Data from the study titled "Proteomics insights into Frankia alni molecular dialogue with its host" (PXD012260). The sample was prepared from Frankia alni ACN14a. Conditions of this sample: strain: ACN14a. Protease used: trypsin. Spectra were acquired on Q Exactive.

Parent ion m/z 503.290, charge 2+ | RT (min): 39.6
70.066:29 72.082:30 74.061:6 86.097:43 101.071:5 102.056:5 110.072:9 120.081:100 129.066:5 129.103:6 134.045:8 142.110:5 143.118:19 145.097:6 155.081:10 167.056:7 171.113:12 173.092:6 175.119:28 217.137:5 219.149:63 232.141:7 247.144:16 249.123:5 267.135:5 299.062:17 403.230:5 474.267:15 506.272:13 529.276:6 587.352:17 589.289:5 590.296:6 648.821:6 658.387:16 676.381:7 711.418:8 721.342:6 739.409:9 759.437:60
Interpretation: FVTALAVER
Match probability: 99%
Chemical formula: C46H76N12O13; Theoretical neutral mass: 1004.5655 Da; Share of listed intensity explained: 72%; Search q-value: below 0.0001; Order not shown by the fragments: F1-V2, V7-E8
Labelled peaks: imm. V (72.082), imm. T (74.061), imm. L/I (86.097), imm. E (102.056), imm. F (120.081), AV-28 internal (143.118), TA-28 internal (145.097), TA-18 internal (155.081), AV internal (171.113), TA internal (173.092), y1 (175.119), a2 (219.149), b2 (247.144), y3 (403.230), y4 (474.267), y5 (587.352), y6 (658.387), y7 (759.437)